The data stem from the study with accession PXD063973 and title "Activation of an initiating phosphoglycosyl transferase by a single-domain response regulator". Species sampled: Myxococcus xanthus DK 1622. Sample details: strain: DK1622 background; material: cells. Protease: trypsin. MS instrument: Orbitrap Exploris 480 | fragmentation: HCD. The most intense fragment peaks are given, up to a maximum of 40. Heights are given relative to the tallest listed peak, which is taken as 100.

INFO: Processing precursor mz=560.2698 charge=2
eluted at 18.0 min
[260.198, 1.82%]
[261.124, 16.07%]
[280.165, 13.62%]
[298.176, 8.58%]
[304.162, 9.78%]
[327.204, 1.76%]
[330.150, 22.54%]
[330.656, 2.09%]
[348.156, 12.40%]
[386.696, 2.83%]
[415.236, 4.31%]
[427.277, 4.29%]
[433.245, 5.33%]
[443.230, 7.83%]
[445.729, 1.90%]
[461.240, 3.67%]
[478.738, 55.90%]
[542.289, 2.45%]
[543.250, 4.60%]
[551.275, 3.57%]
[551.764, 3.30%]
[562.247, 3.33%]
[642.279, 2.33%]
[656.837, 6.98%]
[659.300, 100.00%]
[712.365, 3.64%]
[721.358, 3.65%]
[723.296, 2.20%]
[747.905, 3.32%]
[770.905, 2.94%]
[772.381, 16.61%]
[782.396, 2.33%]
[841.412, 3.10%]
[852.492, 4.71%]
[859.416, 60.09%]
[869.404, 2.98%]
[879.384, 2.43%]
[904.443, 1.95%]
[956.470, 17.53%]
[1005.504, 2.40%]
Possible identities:
#1 YPSLPEEER (almost certain)
Mods: none | Precursor error: +0.6 ppm | Matched intensity: 79% | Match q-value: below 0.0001 | Protein match: Methionine synthase (metH, Q1DAW7) | Position in protein: 578-586 | Protein's organism: Myxococcus xanthus
Interpreted peaks: 261.124 -> b2 | 280.165 -> int. PSL-H2O | 298.176 -> int. PSL | 304.162 -> y2 | 348.156 -> b3 | 386.696 -> y6++ | 433.245 -> a4 | 443.230 -> b4-H2O | 461.240 -> b4 | 478.738 -> y8++ | 562.247 -> y4 | 642.279 -> y5-NH3 | 659.300 -> y5 | 772.381 -> y6 | 841.412 -> y7-H2O | 859.416 -> y7 | 956.470 -> y8